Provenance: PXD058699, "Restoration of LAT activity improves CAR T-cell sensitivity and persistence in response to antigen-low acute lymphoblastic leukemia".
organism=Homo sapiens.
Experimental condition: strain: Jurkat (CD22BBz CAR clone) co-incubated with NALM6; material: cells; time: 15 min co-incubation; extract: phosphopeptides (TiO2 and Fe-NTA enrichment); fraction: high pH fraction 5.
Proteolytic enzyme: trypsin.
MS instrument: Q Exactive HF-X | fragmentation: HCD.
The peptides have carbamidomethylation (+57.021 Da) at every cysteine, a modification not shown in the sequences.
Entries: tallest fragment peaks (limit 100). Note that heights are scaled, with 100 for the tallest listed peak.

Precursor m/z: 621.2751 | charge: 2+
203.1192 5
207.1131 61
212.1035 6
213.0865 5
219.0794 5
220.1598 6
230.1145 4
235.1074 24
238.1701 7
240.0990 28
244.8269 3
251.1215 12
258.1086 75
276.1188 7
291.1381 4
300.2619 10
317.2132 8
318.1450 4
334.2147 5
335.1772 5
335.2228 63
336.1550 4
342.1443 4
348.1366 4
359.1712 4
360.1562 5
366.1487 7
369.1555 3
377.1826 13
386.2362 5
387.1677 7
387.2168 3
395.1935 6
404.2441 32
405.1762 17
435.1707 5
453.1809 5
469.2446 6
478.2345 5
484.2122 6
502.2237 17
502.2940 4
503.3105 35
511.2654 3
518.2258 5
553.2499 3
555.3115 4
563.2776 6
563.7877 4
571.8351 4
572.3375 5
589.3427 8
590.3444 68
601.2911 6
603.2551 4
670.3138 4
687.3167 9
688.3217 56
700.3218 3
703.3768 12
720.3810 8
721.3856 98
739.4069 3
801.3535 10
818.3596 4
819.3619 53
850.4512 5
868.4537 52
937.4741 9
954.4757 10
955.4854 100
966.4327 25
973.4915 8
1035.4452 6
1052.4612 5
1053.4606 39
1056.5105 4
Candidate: STSFMSVS[Phospho]PSK[Label:2H(4)] (confidence 90%); STSFMSVSPS[Phospho]K[Label:2H(4)] (confidence 5%)
The doubt is over which residue is modified.
Mods: phosphorylation on S8 and a SILAC label on K11
Chemical formula: C49H77[2H]4N12O21PS
Intensity explained: 76%
Bonds covered: 8 of 10
Source protein: DEP domain-containing mTOR-interacting protein (DEPTOR, Q8TB45)
Position in protein: 258-268
Protein's organism: Homo sapiens
Residues the ladder does not order: S1-T2, S10-K11
Interpreted peaks, taking the likeliest candidate: 207.1131 -> int SF-CO, 219.0794 -> int MS, 220.1598 -> y2-H2O+, 235.1074 -> int SF, 238.1701 -> y2+, 258.1086 -> b3-H2O+, 276.1188 -> b3+, 317.2132 -> y3-H2O+, 335.2228 -> y3+, 336.1550 -> y6-NH3++, 348.1366 -> int SFM-H2O, 366.1487 -> int SFM, 404.2441 -> y4-H3PO4+, 405.1762 -> b4-H2O+, 453.1809 -> int SFMS, 484.2122 -> y4-H2O+, 502.2237 -> y4+, 503.3105 -> y5-H3PO4+, 518.2258 -> y9-H2O++, 590.3444 -> y6-H3PO4+, 601.2911 -> y5+, 670.3138 -> y6-H2O+, 688.3217 -> y6+, 721.3856 -> y7-H3PO4+, 801.3535 -> y7-H2O+, 819.3619 -> y7+, 868.4537 -> y8-H3PO4+, 955.4854 -> y9-H3PO4+, 966.4327 -> y8+, 1035.4452 -> y9-H2O+, 1053.4606 -> y9+